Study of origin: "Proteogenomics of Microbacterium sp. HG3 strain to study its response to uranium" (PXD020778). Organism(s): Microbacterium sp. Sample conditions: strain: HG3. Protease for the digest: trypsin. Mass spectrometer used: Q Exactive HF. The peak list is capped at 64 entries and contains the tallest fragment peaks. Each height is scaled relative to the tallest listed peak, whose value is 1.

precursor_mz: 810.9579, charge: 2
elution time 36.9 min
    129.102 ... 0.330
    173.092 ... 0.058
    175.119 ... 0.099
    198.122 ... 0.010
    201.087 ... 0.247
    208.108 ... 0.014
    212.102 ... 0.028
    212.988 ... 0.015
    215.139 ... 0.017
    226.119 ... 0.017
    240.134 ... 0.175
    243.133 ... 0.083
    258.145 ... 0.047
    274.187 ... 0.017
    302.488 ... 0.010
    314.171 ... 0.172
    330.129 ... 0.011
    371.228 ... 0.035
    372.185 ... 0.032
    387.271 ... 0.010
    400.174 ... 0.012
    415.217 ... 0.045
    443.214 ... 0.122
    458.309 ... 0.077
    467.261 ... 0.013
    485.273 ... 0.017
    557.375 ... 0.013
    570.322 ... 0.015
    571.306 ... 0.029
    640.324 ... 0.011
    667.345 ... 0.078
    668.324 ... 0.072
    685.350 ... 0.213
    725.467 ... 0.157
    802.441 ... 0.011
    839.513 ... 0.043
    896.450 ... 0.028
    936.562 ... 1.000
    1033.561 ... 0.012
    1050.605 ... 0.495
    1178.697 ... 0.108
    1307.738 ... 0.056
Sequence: AELEKNPNPAVALVR - 99%
Modified residues: none
Formula: C71H121N21O22
Calculated mass: 1619.8995 Da
Mass error: +1.1 ppm
Explained intensity: 88%
Measured neutral mass: 1619.901 Da
Fragment annotation: 173.092 is a2, 175.119 is y1, 201.087 is b2, 212.102 is NP internal, 215.139 is EL-CO internal, 240.134 is EK-H2O internal, 243.133 is EL internal, 258.145 is EK internal, 274.187 is y2, 314.171 is b3, 371.228 is LEK internal, 372.185 is EKN internal, 387.271 is y3, 415.217 is a4, 443.214 is b4, 458.309 is y4, 485.273 is LEKN internal, 557.375 is y5, 571.306 is b5, 667.345 is b6-H2O, 668.324 is b6-NH3, 685.350 is b6, 725.467 is y7, 802.441 is prec-NH3++, 839.513 is y8, 896.450 is b8, 936.562 is y9, 1050.605 is y10, 1178.697 is y11, 1307.738 is y12